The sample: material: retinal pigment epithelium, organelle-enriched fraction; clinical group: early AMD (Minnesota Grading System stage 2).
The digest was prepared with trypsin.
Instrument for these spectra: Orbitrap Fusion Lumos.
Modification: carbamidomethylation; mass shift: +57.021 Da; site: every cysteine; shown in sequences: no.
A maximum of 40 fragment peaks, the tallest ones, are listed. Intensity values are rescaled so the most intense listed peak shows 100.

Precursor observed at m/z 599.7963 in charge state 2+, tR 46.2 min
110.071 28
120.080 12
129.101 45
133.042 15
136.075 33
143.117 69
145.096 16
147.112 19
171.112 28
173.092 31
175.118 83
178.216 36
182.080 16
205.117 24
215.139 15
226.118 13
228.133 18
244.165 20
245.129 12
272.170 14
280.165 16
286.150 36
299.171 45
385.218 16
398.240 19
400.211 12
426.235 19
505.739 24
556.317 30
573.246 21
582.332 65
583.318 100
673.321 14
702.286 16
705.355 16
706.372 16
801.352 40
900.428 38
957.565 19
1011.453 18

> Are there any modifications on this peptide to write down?
No.

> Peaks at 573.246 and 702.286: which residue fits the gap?
A gap of 129.040 fits glutamate (E), residue mass 129.043.

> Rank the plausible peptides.
- GLQVVEHACSV (0.99)

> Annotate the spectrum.
mz,ion
205.12,y2 +SV
573.25,y5 +HAC
702.29,y6 +E
801.35,y7 +V
900.43,y8 +V
171.11,b2 +GL
299.17,b3 +Q
398.24,b4 +V
1011.45,y9-NH3
505.74,y9-H2O++
143.12,a2
110.07,immonium H
133.04,immonium C(cam)

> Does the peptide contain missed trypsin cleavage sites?
No, none.

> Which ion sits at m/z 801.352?
m/z 801.352 corresponds to y7, i.e. the last 7 residues (VEHACSV), charge 1+.